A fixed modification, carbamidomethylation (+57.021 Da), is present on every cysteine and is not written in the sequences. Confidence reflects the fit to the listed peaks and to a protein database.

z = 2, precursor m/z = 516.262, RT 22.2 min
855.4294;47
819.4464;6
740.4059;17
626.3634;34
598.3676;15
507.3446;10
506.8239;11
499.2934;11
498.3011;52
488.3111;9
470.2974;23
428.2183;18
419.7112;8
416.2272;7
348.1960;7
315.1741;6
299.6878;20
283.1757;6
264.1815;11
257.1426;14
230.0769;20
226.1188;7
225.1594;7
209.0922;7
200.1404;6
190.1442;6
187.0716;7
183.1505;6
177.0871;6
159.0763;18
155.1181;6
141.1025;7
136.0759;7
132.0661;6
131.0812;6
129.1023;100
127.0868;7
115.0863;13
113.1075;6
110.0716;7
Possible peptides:
1) GTRTPINDAS: firm, 99%
PTMs: none
Calculated mass: 1030.5043 Da
Intensity explained: 33%
Bonds covered: 7 of 9
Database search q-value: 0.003
From protein: Solute carrier family 35 member F6 (SLC35F6, Q8N357)
Neutral mass: 1030.509 Da
Fragment assignments:
m/z 177.0871: y2+
m/z 159.0763: b2+
m/z 315.1741: b3+
m/z 416.2272: b4+
m/z 257.1426: b5++
m/z 626.3634: b6+
m/z 740.4059: b7+
m/z 855.4294: b8+
m/z 428.2183: b8++
m/z 419.7112: b8-NH3++
m/z 131.0812: a2+
m/z 598.3676: a6+

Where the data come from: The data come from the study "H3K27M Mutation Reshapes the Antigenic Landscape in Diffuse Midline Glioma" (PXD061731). The sample was sourced from Homo sapiens. The study asks how the H3K27M histone mutation shapes HLA class I peptide presentation in paediatric diffuse midline glioma. Patient-derived H3K27M-mutant cell lines and isogenic lines with the mutant allele knocked out were profiled by immunopeptidomics, basal and after IFN-gamma stimulation. This subset holds the untreated BT245 parental and knockout samples, each as two acetonitrile fraction pools. Sample details: strain: BT245; material: cells; genotype: H3K27M knockout (mutant H3F3A allele disrupted); health: diffuse midline glioma, H3K27-altered; treatment: untreated; medium: tumour stem medium; extract: HLA class I immunoprecipitation (W6/32). These are peptides measured without any protease digest. Run on Orbitrap Exploris 480, fragmented with HCD.